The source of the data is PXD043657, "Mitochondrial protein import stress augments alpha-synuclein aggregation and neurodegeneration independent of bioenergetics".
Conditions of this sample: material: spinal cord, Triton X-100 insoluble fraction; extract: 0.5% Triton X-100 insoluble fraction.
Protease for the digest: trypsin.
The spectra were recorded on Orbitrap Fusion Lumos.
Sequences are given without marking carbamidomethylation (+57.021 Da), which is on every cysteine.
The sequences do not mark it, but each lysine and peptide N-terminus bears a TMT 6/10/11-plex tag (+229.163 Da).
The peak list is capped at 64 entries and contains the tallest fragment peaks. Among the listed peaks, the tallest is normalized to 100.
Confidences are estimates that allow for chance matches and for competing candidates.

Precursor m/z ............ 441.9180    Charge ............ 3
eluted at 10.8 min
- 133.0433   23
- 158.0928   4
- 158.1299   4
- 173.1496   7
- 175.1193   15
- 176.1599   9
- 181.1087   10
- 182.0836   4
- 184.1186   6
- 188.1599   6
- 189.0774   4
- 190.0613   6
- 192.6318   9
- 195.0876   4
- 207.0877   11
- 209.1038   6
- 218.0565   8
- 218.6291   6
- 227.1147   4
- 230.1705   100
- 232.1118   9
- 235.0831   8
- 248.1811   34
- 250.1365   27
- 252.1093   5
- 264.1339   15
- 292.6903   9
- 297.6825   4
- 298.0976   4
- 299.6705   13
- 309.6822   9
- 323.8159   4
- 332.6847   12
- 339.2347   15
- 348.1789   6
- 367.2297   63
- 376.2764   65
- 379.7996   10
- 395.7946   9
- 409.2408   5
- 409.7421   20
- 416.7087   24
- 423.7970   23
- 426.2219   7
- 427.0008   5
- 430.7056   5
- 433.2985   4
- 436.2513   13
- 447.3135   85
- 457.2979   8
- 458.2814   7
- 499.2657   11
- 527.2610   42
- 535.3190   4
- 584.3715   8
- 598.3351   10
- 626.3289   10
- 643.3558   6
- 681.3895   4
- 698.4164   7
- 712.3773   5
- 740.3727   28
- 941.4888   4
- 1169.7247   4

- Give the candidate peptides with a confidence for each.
  HCVNHAK
ID confidence: firm, 99%

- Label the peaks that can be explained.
  230.17 is cleaved tag, 447.31 is y2, 376.28 is y1, 367.23 is b1, 527.26 is b2, 740.37 is b4, 133.04 is imm(C(cam)), 339.23 is a1, 264.13 is b2^2+, 499.27 is a2, 598.34 is a3, 181.11 is int(HA-CO), 626.33 is b3, 292.69 is y3^2+, 584.37 is y3, 698.42 is y4, 209.10 is int(HA), 184.12 is b1^2+, 712.38 is a4, 430.71 is b5-NH3^2+, 252.11 is int(NH), 681.39 is y4-NH3